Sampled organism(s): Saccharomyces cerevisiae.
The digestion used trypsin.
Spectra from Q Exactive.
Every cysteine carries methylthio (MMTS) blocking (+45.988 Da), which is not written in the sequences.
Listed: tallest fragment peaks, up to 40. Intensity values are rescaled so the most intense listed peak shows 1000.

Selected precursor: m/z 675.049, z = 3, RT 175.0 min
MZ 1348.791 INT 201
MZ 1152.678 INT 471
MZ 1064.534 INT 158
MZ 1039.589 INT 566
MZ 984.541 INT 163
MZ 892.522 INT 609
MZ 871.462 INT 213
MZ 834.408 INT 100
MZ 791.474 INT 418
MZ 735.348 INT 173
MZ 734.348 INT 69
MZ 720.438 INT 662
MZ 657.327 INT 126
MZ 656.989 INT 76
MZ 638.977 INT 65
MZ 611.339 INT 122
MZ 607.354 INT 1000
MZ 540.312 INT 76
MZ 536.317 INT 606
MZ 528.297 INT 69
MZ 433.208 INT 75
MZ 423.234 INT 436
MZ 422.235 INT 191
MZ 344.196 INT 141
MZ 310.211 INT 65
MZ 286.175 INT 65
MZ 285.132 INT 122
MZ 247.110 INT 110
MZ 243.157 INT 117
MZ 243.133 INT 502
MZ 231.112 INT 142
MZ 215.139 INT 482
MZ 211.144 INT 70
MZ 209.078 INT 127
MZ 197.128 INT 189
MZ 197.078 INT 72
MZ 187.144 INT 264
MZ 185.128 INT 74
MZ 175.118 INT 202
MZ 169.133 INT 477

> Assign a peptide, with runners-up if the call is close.
LESVVM(ox)PVIFTALALFTR
Match probability: 99%

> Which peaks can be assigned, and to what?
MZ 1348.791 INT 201 y_12
MZ 1152.678 INT 471 y_10
MZ 1064.534 INT 158 unassigned
MZ 1039.589 INT 566 y_9
MZ 984.541 INT 163 b_9
MZ 892.522 INT 609 y_8
MZ 871.462 INT 213 b_8
MZ 834.408 INT 100 unassigned
MZ 791.474 INT 418 y_7
MZ 735.348 INT 173 unassigned
MZ 734.348 INT 69 unassigned
MZ 720.438 INT 662 y_6
MZ 657.327 INT 126 b_6-H2O
MZ 656.989 INT 76 unassigned
MZ 638.977 INT 65 unassigned
MZ 611.339 INT 122 b_6-CH4SO
MZ 607.354 INT 1000 y_5
MZ 540.312 INT 76 unassigned
MZ 536.317 INT 606 y_4
MZ 528.297 INT 69 b_5
MZ 433.208 INT 75 int SVVM(ox)
MZ 423.234 INT 436 y_3
MZ 422.235 INT 191 unassigned
MZ 344.196 INT 141 unassigned
MZ 310.211 INT 65 int PVI
MZ 286.175 INT 65 int SVV
MZ 285.132 INT 122 unassigned
MZ 247.110 INT 110 int VM(ox)
MZ 243.157 INT 117 unassigned
MZ 243.133 INT 502 b_2
MZ 231.112 INT 142 unassigned
MZ 215.139 INT 482 a_2
MZ 211.144 INT 70 unassigned
MZ 209.078 INT 127 unassigned
MZ 197.128 INT 189 int PV
MZ 197.078 INT 72 unassigned
MZ 187.144 INT 264 unassigned
MZ 185.128 INT 74 int AL
MZ 175.118 INT 202 y_1
MZ 169.133 INT 477 int PV-CO

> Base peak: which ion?
m/z 607.354 is assigned as y_5, that is, the last 5 residues (ALFTR), charge 1+.

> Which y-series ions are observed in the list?
y1, y3, y4, y5, y6, y7, y8, y9, y10 and y12.

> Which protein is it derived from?
Dolichyl-phosphate-mannose--protein mannosyltransferase 2 (PMT2, P31382), residues 62 to 79.

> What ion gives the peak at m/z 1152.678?
m/z 1152.678 corresponds to y_10, i.e. the last 10 residues (IFTALALFTR), charge 1+.